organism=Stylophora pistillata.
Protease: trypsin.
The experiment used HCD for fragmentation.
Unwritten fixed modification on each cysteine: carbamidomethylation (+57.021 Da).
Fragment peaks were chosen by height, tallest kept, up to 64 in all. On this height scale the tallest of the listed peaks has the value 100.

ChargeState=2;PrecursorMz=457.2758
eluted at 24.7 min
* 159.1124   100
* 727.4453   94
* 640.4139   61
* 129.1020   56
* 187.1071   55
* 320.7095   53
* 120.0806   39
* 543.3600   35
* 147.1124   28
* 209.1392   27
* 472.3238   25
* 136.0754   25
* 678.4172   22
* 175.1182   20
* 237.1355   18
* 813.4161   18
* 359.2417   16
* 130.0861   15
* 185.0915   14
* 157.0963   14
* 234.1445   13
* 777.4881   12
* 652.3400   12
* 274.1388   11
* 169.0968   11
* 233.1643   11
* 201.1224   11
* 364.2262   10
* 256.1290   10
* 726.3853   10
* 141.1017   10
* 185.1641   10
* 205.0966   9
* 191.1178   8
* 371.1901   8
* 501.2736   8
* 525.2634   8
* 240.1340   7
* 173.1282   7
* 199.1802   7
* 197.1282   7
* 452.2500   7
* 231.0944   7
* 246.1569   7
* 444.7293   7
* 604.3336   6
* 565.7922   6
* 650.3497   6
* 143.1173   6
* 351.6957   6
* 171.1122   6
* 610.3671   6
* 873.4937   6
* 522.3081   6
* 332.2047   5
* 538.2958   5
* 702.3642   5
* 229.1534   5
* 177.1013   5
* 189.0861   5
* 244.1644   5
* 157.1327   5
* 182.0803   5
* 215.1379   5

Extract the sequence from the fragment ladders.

Given a precursor m/z of 457.2758 and a charge of 2+, the neutral mass equals 912.537 Da.

In the y series, reading runs from the C-terminus and begins at water plus a proton (19.018):
y1 175.1182: +156.1004 = R
y2 246.1569: +71.0387 = A
y3 359.2417: +113.0848 = L/I
y4 472.3238: +113.0821 = L/I
y5 543.3600: +71.0362 = A
y6 640.4139: +97.0539 = P
y7 727.4453: +87.0314 = S
From the end of the y ladder to the whole peptide (MH+): 186.10 = a gap consistent with W, or S + V

b series (read from the N-terminus; start 1.007, a proton):
b2 187.1071: +186.0998 = a gap consistent with S + V
b3 274.1388: +87.0317 = S
b4 371.1901: +97.0513 = P

Putting the steps together: <gap 186.0998>SPALLAR. This is not a full sequence. I and L are not distinguished.

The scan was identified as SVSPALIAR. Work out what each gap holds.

SV accounts for the 186.0998 gap (calc. 186.100).
Whole peptide: calculated 912.539 Da, measured 912.537.

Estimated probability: 99%
Annotation:
157.0963	internal SP-CO
159.1124	a2
169.0968	b2-H2O
175.1182	y1
185.0915	internal SP
187.1071	b2
246.1569	y2
256.1290	b3-H2O
274.1388	b3
320.7095	y6^2
359.2417	y3
364.2262	y7^2
371.1901	b4
472.3238	y4
543.3600	y5
640.4139	y6
727.4453	y7
Further peaks fit a co-eluting peptide: HVLLFASK/2 at m/z 457.77, with y1 147.1124, y2 234.1445, b2 237.1355, y4 452.2500, b5 610.3671, y6 678.4172, y7 777.4881